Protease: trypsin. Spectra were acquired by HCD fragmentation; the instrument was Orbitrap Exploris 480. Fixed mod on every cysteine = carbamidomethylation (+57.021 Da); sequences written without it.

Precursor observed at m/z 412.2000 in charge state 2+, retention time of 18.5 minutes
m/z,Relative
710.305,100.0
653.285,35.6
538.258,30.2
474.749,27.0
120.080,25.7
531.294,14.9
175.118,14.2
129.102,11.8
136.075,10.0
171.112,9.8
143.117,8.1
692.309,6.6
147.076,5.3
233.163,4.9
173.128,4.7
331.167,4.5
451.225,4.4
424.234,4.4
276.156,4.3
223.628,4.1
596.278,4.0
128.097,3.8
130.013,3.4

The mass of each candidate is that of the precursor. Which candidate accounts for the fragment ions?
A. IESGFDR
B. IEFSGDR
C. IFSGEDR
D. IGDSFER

Option D.

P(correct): 99%
Assignments: {"175.118": "y1", "451.225": "y3", "538.258": "y4", "653.285": "y5", "710.305": "y6", "171.112": "b2", "143.117": "a2", "120.080": "immonium F"}